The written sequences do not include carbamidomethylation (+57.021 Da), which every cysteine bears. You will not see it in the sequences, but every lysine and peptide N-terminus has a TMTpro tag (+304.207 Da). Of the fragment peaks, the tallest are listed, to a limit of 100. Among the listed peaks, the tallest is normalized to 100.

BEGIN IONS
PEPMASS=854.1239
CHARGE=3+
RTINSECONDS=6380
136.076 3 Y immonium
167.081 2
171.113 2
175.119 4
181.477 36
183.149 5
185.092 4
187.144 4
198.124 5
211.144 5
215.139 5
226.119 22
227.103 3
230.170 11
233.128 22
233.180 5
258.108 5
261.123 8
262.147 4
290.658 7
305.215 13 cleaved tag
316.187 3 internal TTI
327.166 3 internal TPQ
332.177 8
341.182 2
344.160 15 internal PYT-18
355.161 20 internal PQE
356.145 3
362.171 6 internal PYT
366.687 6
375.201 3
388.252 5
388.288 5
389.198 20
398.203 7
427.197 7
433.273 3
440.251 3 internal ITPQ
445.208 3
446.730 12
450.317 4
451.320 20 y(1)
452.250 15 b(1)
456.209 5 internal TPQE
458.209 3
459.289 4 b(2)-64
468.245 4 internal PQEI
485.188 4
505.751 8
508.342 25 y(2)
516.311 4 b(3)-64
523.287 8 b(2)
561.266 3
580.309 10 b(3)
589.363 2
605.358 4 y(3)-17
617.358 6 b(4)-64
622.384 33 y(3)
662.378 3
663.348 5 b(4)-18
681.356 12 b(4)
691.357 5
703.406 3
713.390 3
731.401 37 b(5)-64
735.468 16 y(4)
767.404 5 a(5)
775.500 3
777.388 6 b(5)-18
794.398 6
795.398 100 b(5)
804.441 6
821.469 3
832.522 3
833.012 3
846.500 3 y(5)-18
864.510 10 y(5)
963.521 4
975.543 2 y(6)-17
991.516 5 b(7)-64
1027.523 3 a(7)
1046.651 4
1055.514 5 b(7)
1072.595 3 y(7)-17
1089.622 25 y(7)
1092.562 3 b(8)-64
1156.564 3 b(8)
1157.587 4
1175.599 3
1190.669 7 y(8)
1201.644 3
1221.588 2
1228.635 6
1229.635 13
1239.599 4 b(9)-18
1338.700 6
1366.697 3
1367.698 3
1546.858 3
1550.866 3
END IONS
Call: M[+15.9949]AGTNPYTTITPQEINGK
Confidence in the match: 99%
Modifications: oxidation on M1
Chemical formula: C99[13C]14H184N24[15N]4O36S
Precursor error: -0.0 ppm
Explained intensity: 56%
Backbone bonds with an ion: 14 of 17
Observed mass: 2559.350 Da
Cleavage: one end was not made by the enzyme
Order not shown by the fragments: P6-Y7, T9-I10, P12-Q13

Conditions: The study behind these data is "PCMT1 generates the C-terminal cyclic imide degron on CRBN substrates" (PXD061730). Species in the dataset: Homo sapiens and Mus musculus. Digested with trypsin. The instrument in this experiment was Orbitrap Eclipse; ions were fragmented by HCD.